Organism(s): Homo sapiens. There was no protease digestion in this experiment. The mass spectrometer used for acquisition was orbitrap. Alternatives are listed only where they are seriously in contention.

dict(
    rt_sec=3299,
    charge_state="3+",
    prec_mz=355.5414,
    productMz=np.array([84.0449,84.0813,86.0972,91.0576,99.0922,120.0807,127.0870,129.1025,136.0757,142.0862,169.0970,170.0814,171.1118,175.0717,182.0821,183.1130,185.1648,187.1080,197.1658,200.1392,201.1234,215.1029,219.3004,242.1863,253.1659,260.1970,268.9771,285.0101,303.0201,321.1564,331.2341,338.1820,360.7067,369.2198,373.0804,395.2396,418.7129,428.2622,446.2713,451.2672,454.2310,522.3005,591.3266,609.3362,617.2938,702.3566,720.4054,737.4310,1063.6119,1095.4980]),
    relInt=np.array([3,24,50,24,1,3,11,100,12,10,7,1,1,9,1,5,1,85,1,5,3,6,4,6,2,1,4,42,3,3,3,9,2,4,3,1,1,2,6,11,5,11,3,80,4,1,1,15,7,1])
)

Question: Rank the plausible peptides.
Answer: DVIKSAIRY
Probability correct: 99%

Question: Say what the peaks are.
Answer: y1 at 182.0821; y2 at 338.1820; y3 at 451.2672; y4 at 522.3005; y5 at 609.3362; y6 at 737.4310; y6(2+) at 369.2198; b2 at 215.1029; y2-17 at 321.1564; y5-18 at 591.3266; y6-17 at 720.4054; y6-17(2+) at 360.7067; a2 at 187.1080; internal IK at 242.1863; internal SAIR at 428.2622; immonium K-17 at 84.0813; immonium L/I at 86.0972; immonium Y at 136.0757

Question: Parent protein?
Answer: Fanconi anemia group D2 protein (FANCD2, Q9BXW9), residues 348 to 356.

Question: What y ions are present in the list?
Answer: y1, y2, y3, y4, y5 and y6.

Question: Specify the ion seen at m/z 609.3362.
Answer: Peak at m/z 609.3362, assigned y5: the last 5 residues (SAIRY), charge 1+.